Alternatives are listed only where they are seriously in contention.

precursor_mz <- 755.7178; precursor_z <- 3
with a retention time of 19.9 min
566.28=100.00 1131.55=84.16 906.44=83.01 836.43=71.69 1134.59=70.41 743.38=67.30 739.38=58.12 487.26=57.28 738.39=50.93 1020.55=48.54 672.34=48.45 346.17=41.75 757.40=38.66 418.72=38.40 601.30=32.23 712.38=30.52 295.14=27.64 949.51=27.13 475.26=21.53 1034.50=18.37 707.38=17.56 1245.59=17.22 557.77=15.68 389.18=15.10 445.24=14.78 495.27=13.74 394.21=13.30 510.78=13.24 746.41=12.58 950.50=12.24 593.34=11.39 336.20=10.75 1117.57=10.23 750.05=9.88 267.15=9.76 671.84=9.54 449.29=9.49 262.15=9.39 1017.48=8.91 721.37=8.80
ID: HVVLGSNELANPQYAANPTNR
Match confidence: very high
Could also be: none in contention
Modified residues: none; Intensity explained: 73%; Bond coverage: 14 of 20; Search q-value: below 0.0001; Protein: Asparagine synthetase domain-containing protein (MXAN_4063, Q1D532); Location: 85-105; Protein's organism: Myxococcus xanthus; Neutral mass: 2264.132 Da; Residues whose order the peaks leave open: H1-V3, G5-S6, P18-R21
Peak labels:
y_4: 487.26
y_5: 601.30
y_6: 672.34
y_7: 743.38
y_8: 906.44
y_9: 1034.50
y_10: 1131.55
y_10++: 566.28
y_11: 1245.59
b_3: 336.20
b_4: 449.29
b_6: 593.34
b_7: 707.38
b_8: 836.43
b_8++: 418.72
b_9: 949.51
b_9++: 475.26
b_10: 1020.55
b_10++: 510.78
b_11: 1134.59
y_9-NH3: 1017.48
y_10-NH3++: 557.77
b_11-NH3: 1117.57
b_13-NH3++: 671.84
parent-NH3+++: 750.05
internal PQY: 389.18

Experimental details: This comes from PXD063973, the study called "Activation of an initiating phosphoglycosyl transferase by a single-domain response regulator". Species sampled: Myxococcus xanthus DK 1622. Experimental condition: strain: DK1622 background; material: cells. enzyme=trypsin. Tandem mass spectra were obtained on Orbitrap Exploris 480 by means of HCD fragmentation.